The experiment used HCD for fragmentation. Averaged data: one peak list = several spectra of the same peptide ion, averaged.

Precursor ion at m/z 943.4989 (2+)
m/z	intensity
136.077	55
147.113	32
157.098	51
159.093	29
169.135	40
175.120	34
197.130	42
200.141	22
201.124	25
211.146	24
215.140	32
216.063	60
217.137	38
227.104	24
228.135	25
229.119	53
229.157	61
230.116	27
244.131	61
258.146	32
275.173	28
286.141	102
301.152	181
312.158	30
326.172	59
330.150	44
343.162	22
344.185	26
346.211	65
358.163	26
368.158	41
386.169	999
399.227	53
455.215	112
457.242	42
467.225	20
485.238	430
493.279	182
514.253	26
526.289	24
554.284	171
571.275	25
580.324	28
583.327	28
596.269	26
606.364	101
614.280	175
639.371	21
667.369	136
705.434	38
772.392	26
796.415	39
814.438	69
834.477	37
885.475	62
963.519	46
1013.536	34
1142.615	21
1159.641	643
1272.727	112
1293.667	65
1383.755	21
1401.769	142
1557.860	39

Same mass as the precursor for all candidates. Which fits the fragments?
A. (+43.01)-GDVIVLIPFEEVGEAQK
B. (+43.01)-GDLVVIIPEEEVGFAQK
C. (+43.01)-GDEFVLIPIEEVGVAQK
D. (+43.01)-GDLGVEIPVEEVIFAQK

Candidate D: (+43.01)-GDLGVEIPVEEVIFAQK. Matching the b and y ions to the spectrum gives 4 for A, 6 for B, 4 for C and 17 for D.

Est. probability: 0.99
What each peak is: y1 at 147.11, internal-GV at 157.10, internal-PV-28 at 169.14, internal-PV at 197.13, internal-DL-28 at 201.12, internal-IP at 211.15, b2 at 216.06, internal-DL at 229.12, y2-17 at 258.15, y2 at 275.17, internal-DLG at 286.14, a3 at 301.15, internal-PVE at 326.17, y3 at 346.21, internal-VEE at 358.16, b4-18 at 368.16, b4 at 386.17, internal-LGVE at 399.23, internal-PVEE at 455.22, a5 at 457.24, b5-18 at 467.23, b5 at 485.24, y4 at 493.28, internal-PVEEV at 554.28, y10^2+ at 580.32, b6-18 at 596.27, y5 at 606.36, b6 at 614.28, internal-PVEEVI at 667.37, y6 at 705.43, y7 at 834.48, y8 at 963.52, y10-17 at 1142.62, y10 at 1159.64, y11 at 1272.73, y12-18 at 1383.76, y12 at 1401.77, y14 at 1557.86